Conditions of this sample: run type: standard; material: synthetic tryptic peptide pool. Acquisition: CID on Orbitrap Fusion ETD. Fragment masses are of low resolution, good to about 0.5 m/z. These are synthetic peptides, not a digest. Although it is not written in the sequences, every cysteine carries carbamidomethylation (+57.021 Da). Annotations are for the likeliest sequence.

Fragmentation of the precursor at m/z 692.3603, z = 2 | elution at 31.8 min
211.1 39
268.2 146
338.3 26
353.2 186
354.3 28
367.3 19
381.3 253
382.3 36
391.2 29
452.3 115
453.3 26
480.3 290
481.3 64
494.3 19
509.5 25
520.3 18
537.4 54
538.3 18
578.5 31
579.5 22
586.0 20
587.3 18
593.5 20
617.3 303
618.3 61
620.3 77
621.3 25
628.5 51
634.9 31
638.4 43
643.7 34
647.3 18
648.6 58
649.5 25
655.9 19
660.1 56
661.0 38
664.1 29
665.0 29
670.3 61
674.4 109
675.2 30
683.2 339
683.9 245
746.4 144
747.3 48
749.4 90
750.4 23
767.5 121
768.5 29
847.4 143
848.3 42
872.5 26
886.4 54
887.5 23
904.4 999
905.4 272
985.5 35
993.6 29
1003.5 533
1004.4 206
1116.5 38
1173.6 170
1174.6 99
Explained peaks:
y3 +SER: 391.2
y5 +PE: 617.3
y6 +E: 746.4
y7 +T: 847.4
y8 +G: 904.4
y9 +V: 1003.5
y10 +L: 1116.5
y11 +G: 1173.6
b2 +PL: 211.1
b3 +G: 268.2
b4 +L: 381.3
b5 +V: 480.3
b6 +G: 537.4
b7 +T: 638.4
b8 +E: 767.5
b10 +PE: 993.6
y8-18: 886.4
y9-18: 985.5
b7-18: 620.3
b8-18: 749.4
a4: 353.2
a5: 452.3
a6: 509.5
p-18(2+): 683.2
b4 M+1: 382.3
b5 M+1: 481.3
b6 M+1: 538.3
y5 M+1: 618.3
b7-18 M+1: 621.3
y6 M+1: 747.3
b8-18 M+1: 750.4
b8 M+1: 768.5
y7 M+1: 848.3
y8 M+1: 905.4
y9 M+1: 1004.4
y11 M+1: 1174.6
Best candidate: PLGLVGTEPESER
How sure: firm, 99%
Alternatives: none
PTMs: none
Calculated monoisotopic mass: 1382.7042 Da
Mass error: +1.4 ppm
Bond coverage: 8 of 12
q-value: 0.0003